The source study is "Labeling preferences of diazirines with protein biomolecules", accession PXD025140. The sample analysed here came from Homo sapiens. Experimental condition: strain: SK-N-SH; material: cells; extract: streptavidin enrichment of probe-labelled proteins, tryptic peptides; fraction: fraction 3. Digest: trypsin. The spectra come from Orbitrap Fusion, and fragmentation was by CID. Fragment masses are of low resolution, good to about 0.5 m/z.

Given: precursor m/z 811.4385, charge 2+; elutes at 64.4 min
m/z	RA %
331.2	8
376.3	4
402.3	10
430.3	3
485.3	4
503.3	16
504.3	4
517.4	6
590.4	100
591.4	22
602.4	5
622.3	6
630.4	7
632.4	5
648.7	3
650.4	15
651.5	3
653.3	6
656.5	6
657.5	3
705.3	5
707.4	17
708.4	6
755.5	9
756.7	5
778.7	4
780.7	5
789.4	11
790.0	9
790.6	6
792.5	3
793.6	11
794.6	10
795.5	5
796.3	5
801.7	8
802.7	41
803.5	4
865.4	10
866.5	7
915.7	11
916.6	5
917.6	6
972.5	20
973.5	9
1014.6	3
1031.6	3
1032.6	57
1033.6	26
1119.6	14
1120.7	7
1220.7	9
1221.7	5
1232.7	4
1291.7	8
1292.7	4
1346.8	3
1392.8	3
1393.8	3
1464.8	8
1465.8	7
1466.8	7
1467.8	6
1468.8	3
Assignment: [+229.1629]-TATFGPLDSLNTR [0.99]
PTMs: a TMT 6/10/11-plex tag on the N-terminus | Molecular formula: C68[13C]4H117N18[15N]O23 | Explained intensity: 66% | From protein: Pyruvate carboxylase, mitochondrial (PC, P11498) | Neutral mass: 1620.862 Da | Order not shown by the fragments: T3-F4, P6-L7, S9-L10, T12-R13
Fragment matches:
- 590.4: y5
- 1032.6: b8
- 802.7: p-H2O++
- 1033.6: b8 isotope
- 591.4: y5 isotope
- 972.5: y9
- 707.4: b5
- 503.3: y4 or b3
- 650.4: b4
- 1119.6: y10 or b9
- 915.7: y8
- 402.3: b2
- 1220.7: y11
- 973.5: y9 isotope
- 331.2: b1
- 1291.7: y12
- 917.6: b7
- 708.4: b5 isotope
- 1221.7: y11 isotope
- 632.4: b4-H2O
- 916.6: y8 isotope
- 1232.7: b10
- 1292.7: y12 isotope
- 1346.8: b11
- 651.5: b4 isotope
- 1014.6: b8-H2O